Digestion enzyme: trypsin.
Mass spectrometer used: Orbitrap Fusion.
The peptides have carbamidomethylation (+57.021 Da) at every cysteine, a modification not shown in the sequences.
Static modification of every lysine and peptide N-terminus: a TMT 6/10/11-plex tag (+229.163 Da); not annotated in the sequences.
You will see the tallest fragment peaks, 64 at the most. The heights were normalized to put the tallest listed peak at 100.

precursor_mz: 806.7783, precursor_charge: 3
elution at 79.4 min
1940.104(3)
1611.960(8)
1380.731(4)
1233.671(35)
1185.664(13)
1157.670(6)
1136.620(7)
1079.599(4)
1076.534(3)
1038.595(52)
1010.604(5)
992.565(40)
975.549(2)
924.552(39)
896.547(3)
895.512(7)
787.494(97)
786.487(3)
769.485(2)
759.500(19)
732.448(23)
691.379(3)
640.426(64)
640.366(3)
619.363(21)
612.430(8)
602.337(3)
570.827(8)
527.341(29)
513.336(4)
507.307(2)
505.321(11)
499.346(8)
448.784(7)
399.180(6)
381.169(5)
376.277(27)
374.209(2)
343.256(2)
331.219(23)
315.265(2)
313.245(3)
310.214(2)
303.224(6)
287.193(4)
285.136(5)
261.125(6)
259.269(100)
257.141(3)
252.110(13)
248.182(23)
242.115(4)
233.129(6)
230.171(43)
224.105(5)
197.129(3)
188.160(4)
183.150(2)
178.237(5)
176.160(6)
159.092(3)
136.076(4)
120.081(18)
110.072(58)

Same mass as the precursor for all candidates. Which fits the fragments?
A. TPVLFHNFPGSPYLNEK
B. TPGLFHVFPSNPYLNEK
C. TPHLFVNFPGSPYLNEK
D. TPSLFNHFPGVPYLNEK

A (TPVLFHNFPGSPYLNEK). b and y ions matched in the spectrum: 17 for A, 7 for B, 14 for C and 7 for D.

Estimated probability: 0.99
Labelled peaks: y1 (376.277) | y2 (505.321) | y3 (619.363) | y4 (732.448) | y5 (895.512) | y6 (992.565) | y7 (1079.599) | y8 (1136.620) | y9 (1233.671) | y10 (1380.731) | b1 (331.219) | b3 (527.341) | b4 (640.426) | b5 (787.494) | b6 (924.552) | b7 (1038.595) | b8 (1185.664) | y3-NH3 (602.337) | b5-H2O (769.485) | a1 (303.224) | a3 (499.346) | a4 (612.430) | a5 (759.500) | a7 (1010.604) | a8 (1157.670) | int. PV (197.129) | int. PGS-H2O (224.105) | int. PY-CO (233.129) | int. PGS (242.115) | int. HN (252.110) | int. FH-CO (257.141) | int. PY (261.125) | int. FH (285.136) | int. PVL (310.214) | int. PYL (374.209) | int. FHN (399.180) | imm. H (110.072) | imm. F (120.081) | imm. Y (136.076) | whole tag (230.171)